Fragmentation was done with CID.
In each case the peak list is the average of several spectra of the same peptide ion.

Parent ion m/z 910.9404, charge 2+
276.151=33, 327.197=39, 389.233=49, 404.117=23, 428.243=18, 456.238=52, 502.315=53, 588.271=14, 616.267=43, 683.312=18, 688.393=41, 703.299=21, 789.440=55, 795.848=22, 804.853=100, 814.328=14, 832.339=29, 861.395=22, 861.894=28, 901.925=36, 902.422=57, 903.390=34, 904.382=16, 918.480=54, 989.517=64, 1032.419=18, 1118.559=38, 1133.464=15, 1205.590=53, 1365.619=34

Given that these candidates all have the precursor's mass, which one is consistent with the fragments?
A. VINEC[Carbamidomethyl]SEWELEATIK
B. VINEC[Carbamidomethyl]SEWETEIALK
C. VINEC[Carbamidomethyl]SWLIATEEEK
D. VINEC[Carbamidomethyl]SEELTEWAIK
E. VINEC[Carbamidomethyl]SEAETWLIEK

Select E (VINEC[Carbamidomethyl]SEAETWLIEK). Matched b and y fragment ions: 12 for A, 12 for B, 11 for C, 12 for D and 20 for E.

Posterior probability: 99%
Peak identities:
y2: 276.151
b3: 327.197
y3: 389.233
int NEC[Carbamidomethyl]: 404.117
a4: 428.243
b4: 456.238
y4: 502.315
a5: 588.271
b5: 616.267
y11^2+: 683.312
y5: 688.393
b6: 703.299
y6: 789.440
y13-18^2+: 795.848
y13^2+: 804.853
b7-18: 814.328
b7: 832.339
y14^2+: 861.395
y14^2+ isotope: 861.894
p-18^2+: 901.925
p-17^2+: 902.422
y7: 918.480
y8: 989.517
b9: 1032.419
y9: 1118.559
b10: 1133.464
y10: 1205.590
y11: 1365.619